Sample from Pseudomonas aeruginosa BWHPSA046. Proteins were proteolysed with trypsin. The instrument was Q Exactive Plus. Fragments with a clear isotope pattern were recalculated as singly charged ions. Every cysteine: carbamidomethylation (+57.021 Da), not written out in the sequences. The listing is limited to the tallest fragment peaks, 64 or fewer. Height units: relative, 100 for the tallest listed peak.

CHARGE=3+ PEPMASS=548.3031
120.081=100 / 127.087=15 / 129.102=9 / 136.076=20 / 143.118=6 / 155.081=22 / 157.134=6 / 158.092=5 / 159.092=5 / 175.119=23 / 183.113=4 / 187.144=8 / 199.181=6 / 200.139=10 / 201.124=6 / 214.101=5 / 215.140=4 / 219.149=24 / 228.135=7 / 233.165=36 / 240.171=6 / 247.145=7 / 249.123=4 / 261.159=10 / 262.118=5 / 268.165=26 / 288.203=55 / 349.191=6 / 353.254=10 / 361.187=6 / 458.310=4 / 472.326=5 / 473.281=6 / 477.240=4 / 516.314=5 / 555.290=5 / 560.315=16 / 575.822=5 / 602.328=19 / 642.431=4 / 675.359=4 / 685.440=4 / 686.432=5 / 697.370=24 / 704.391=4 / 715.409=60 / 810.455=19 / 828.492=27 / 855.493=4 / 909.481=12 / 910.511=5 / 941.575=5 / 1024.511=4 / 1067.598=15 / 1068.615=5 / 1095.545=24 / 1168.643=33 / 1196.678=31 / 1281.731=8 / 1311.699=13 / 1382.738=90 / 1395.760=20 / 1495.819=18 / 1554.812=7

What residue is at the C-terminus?
Arginine (R).

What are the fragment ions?
y1 at 175.119; y2 at 288.203; y4 at 516.314; y7 at 855.493; y10 at 1196.678; y11 at 1311.699; y12 at 1382.738; y13 at 1495.819; b2 at 261.159; y1-NH3 at 158.092; b10-H2O++ at 555.290; a2 at 233.165; immonium F at 120.081

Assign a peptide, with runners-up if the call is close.
FLADGQRPLELDLR
Posterior probability: 0.95